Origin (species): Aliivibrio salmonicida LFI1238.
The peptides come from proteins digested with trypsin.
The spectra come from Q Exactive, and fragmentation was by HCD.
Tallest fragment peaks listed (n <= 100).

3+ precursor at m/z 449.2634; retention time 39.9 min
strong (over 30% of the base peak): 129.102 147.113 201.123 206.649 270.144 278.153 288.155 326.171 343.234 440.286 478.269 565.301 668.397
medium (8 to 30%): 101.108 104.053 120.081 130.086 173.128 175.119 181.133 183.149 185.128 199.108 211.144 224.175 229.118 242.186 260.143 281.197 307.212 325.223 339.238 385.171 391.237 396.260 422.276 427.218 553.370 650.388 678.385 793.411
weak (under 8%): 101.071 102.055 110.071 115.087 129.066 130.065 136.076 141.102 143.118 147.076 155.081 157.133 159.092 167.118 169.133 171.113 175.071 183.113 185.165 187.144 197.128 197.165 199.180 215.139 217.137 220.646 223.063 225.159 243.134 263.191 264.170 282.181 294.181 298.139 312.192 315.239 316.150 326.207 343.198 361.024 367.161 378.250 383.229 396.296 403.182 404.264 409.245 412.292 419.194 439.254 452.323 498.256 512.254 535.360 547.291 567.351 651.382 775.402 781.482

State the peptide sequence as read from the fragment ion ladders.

For precursor m/z 449.2634 and charge 3+: neutral mass 1344.768 Da.

Beginning at water plus a proton (19.018), read the y ions from the C-terminus:
y1 147.113: +128.095 = K
y2 278.153: +131.040 = M
y3 391.237: +113.084 = L/I
y4 478.269: +87.032 = S
y5 565.301: +87.032 = S
y6 678.385: +113.084 = L/I
y7 793.411: +115.026 = D
Whole peptide (MH+) minus the last y ion: 552.36 = residues left unassigned

The b ladder begins at 1.007 (a proton) and is read from the N-terminus:
b2 242.186: +241.179 = a gap that could be K + L/I
b3 343.234: +101.048 = T
b4 440.286: +97.052 = P
b5 553.370: +113.084 = L/I
b6 668.397: +115.027 = D
b7 781.482: +113.085 = L/I

Together the steps give <gap 241.179>TPLDLSSLMK, with each open stretch written as its mass. L is written for L/I.

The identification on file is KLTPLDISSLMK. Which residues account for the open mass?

241.179: KL, 241.179 by calculation
Calculated mass 1344.769 Da; observed 1344.768 Da.

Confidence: firm
Ions assigned: 101.108 a1, 104.053 imm. M, 129.102 y1-H2O, 130.086 y1-NH3, 147.076 int SS-CO, 147.113 y1, 171.113 int TP-CO, 173.128 int IS-CO, 175.071 int SS, 183.113 int IS-H2O, 183.149 int PL-CO, 187.144 int LT-CO, 197.128 int LT-H2O, 199.108 int TP, 201.123 int IS, 211.144 int PL, 215.139 int LT, 220.646 b4 2+, 224.175 b2-H2O, 225.159 b2-NH3, 229.118 int LD, 242.186 b2, 260.143 y2-H2O, 270.144 int ISS-H2O, 278.153 y2, 288.155 int ISS, 294.181 int LTP-H2O, 298.139 int DIS-H2O, 312.192 int LTP, 315.239 a3, 316.150 int DIS, 325.223 b3-H2O, 326.171 int PLD, 326.207 b3-NH3, 343.234 b3, 391.237 y3, 403.182 int DISS, 412.292 a4, 419.194 int SSLM, 422.276 b4-H2O, 427.218 int TPLD, 439.254 int PLDI, 440.286 b4, 478.269 y4, 535.360 b5-H2O, 547.291 y5-H2O, 553.370 b5, 565.301 y5, 650.388 b6-H2O, 668.397 b6, 678.385 y6, 775.402 y7-H2O, 781.482 b7, 793.411 y7